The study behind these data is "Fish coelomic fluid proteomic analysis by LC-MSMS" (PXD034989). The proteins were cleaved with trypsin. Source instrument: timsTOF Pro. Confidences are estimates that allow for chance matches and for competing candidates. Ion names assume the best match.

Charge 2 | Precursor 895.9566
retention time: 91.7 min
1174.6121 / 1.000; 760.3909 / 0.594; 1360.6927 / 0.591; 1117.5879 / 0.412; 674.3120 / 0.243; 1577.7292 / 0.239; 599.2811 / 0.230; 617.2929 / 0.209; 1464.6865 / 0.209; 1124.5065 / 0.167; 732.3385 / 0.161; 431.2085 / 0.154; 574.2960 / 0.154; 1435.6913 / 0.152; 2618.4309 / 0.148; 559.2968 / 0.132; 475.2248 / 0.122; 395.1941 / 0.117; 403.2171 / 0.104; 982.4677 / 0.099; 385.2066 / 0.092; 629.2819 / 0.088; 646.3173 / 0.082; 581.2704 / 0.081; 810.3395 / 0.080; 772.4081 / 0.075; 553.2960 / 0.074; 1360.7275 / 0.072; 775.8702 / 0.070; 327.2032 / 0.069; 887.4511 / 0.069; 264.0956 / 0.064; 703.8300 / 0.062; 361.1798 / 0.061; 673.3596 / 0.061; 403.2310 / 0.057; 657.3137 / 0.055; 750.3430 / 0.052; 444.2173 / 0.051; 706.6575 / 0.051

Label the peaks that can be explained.
y11 1174.6121, y7 760.3909, y12 1360.6927, y10 1117.5879, b6 674.3120, b5-H2O 599.2811, b5 617.2929, b4 431.2085, y5 574.2960, y10++ 559.2968, y4 475.2248, a4 403.2171, a6 646.3173, y14-NH3++ 772.4081, parent-NH3++ 887.4511, y3 361.1798, y6 673.3596

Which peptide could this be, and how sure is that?
1. ETSLWGPFLSVVNGER (confident)

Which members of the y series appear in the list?
y3, y4, y5, y6, y7, y10, y11 and y12.

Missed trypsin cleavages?
No, none.

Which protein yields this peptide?
Transcobalamin II (LOC115200189, A0A673ZT53, Salmo trutta), residues 371 to 386.

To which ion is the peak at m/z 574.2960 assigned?
At m/z 574.2960 the ion is y5, which denotes the last 5 residues (VNGER), charge 1+.